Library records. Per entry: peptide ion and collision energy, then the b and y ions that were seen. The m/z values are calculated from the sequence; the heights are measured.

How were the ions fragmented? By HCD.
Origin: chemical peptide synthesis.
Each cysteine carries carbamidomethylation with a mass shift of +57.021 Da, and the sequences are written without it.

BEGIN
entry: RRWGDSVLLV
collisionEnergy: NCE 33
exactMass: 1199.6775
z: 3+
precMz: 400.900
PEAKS
118.086,0.53 y1
231.170,0.11 y2
336.172,0.86 b5++
379.688,1.00 b6++
429.222,0.70 b7++
485.764,0.70 b8++
857.438,0.18 b7
END

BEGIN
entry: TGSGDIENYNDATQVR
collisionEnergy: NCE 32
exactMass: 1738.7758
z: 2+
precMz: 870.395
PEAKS
159.076,0.11 b2
175.119,0.33 y1
246.108,0.07 b3
274.187,0.12 y2
303.130,0.03 b4
402.246,0.13 y3
418.157,0.43 b5
503.294,0.10 y4
531.241,0.09 b6
574.331,0.47 y5
660.284,0.04 b7
689.358,0.25 y6
774.326,0.02 b8
803.401,0.58 y7
937.390,0.02 b9
966.464,0.56 y8
1080.507,0.77 y9
1209.549,1.00 y10
1322.634,0.32 y11
1437.661,0.10 y12
1494.682,0.05 y13
1581.714,0.02 y14
END

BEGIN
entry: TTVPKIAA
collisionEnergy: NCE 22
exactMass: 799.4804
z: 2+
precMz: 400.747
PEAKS
161.092,0.03 y2
203.103,0.34 b2
250.166,0.02 y5++
274.176,0.01 y3
299.700,0.09 y6++
302.171,0.03 b3
350.224,0.01 y7++
356.224,0.01 b7++
402.271,0.02 y4
499.324,1.00 y5
527.319,0.01 b5
598.392,0.54 y6
640.403,0.03 b6
699.440,0.06 y7
711.440,0.04 b7
END

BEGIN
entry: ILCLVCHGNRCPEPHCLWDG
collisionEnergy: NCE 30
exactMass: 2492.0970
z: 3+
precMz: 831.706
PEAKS
227.175,0.92 b2
377.146,0.31 y3
387.206,1.00 b3
759.389,0.29 b6
805.373,0.66 b13++
853.900,0.31 b14++
884.372,0.61 y7
922.429,0.38 b15++
947.880,0.27 y15++
997.414,0.31 y16++
1002.445,0.41 b16++
1053.956,0.29 y17++
1058.987,0.30 b17++
1110.467,0.33 y9
1133.972,0.68 y18++
1190.514,0.27 y19++
END

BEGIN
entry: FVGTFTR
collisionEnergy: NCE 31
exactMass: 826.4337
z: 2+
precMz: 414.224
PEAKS
175.119,0.13 y1
247.144,0.08 b2
276.167,0.01 y2
304.166,0.01 b3
405.213,0.01 b4
423.235,0.04 y3
524.283,0.04 y4
581.304,1.00 y5
680.373,0.16 y6
END

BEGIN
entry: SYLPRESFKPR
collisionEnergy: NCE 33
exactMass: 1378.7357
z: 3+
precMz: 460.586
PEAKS
175.119,0.04 y1
251.103,0.20 b2
272.172,0.05 y2
274.171,0.01 y4++
317.687,0.01 y5++
364.187,0.01 b3
400.267,0.02 y3
417.211,0.01 b7++
460.259,0.09 y7++
461.239,0.07 b4
508.785,0.97 y8++
547.335,0.01 y4
565.327,1.00 y9++
603.319,0.01 b10++
617.341,0.01 b5
634.367,0.01 y5
646.859,0.15 y10++
763.410,0.02 y6
END

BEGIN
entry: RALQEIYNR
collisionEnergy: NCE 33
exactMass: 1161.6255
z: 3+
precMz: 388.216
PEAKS
175.119,0.36 y1
226.616,0.01 y3++
228.146,0.23 b2
235.148,0.02 b4++
289.162,0.21 y2
341.230,0.47 b3
452.225,1.00 y3
469.288,0.37 b4
565.309,0.27 y4
598.331,0.51 b5
694.352,0.16 y5
711.415,0.01 b6
END

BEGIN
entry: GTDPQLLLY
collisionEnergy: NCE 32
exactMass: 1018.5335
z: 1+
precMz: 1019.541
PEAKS
274.103,0.05 b3
295.165,0.09 y2
371.156,0.05 b4
499.215,0.26 b5
612.299,0.84 b6
725.383,1.00 b7
746.445,0.13 y6
838.467,0.39 b8
END

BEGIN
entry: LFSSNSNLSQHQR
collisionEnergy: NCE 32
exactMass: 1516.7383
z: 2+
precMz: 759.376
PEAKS
175.119,0.23 y1
261.160,0.21 b2
303.178,0.23 y2
629.300,0.59 y11++
655.327,0.75 y5
702.834,0.21 y12++
768.411,0.25 y6
882.454,0.26 y7
969.486,0.32 y8
1083.529,0.26 y9
1170.561,0.22 y10
1257.593,1.00 y11
END

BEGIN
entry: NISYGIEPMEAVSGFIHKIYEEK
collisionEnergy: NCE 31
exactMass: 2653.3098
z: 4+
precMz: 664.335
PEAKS
147.113,0.42 y1
228.134,0.81 b2
276.155,0.36 y2
315.166,0.21 b3
405.198,0.13 y3
535.251,0.31 b5
568.261,0.46 y4
626.654,0.50 y16+++
632.340,0.41 y10++
648.335,0.33 b6
675.856,0.84 y11++
681.345,0.46 y5
725.390,0.51 y12++
760.909,0.58 y13++
777.378,0.21 b7
809.440,0.49 y6
825.430,0.85 y14++
939.477,1.00 y16++
946.499,0.53 y7
1263.673,0.26 y10
END

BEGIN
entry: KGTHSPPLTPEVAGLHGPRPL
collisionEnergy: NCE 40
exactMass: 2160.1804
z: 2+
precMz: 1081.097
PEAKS
132.102,0.13 y1
186.124,0.14 b2
229.155,0.50 y2
424.230,0.94 b4
482.309,0.36 y4
511.262,0.82 b5
539.330,0.84 y5
621.851,0.13 y12++
676.389,0.56 y6
705.368,0.17 b7
789.473,0.11 y7
846.494,0.28 y8
917.532,0.35 y9
919.500,0.17 b9
1015.550,0.11 b20++
1016.600,0.52 y10
1145.643,0.10 y11
1242.695,1.00 y12
1343.743,0.12 y13
1456.827,0.08 y14
END

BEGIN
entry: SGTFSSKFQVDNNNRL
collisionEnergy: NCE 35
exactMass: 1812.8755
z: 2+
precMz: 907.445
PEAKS
246.108,0.18 b3
480.209,0.10 b5
516.289,0.08 y4
624.328,0.13 y10++
630.332,0.89 y5
745.359,0.38 y6
842.404,0.16 b8
844.427,0.37 y7
972.486,0.59 y8
1119.554,1.00 y9
1247.649,0.34 y10
1334.681,0.47 y11
1421.713,0.14 y12
END